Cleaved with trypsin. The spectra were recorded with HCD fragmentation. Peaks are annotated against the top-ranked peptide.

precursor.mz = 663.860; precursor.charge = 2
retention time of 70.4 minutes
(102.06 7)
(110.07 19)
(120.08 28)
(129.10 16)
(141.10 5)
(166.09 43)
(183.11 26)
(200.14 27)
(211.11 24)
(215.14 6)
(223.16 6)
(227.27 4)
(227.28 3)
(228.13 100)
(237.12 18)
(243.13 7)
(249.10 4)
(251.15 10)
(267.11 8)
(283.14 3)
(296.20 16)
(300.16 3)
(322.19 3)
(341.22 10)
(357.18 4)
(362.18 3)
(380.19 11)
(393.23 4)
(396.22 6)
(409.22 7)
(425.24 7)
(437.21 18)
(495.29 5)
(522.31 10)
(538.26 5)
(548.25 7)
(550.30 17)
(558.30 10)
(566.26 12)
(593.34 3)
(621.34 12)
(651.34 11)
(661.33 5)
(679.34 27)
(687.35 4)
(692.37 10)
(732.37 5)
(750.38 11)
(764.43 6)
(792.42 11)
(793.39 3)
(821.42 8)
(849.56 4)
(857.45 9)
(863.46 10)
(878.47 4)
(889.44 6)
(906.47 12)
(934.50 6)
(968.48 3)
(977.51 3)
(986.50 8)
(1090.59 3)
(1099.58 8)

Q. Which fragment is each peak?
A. 102.06 E immonium; 110.07 H immonium; 120.08 F immonium; 166.09 y1; 200.14 a2; 211.11 b2-NH3; 215.14 int. LE-CO; 223.16 int. HI-CO; 228.13 b2; 237.12 y2; 243.13 int. LE; 249.10 int. EH-H2O; 251.15 int. HI; 267.11 int. EH; 300.16 int. LEG; 322.19 int. HIA; 341.22 b3; 357.18 int. NLE; 362.18 int. LEH-H2O; 380.19 int. LEH; 393.23 int. HIAA; 437.21 int. GLEH; 558.30 y5; 687.35 y6; 857.45 y8; 878.47 a8; 889.44 b8-NH3; 906.47 b8; 968.48 y9-H2O; 986.50 y9; 1090.59 b10; 1099.58 y10

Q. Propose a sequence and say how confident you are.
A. LNLEGLEHIAAF (near certain)

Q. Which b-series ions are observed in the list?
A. b2, b3, b8 and b10.

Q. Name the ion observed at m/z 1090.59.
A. The peak at m/z 1090.59 comes from b10, that is, the first 10 residues (LNLEGLEHIA), charge 1+.

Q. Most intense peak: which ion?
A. Peak at m/z 228.13, assigned b2: the first 2 residues (LN), charge 1+.

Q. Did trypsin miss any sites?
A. No.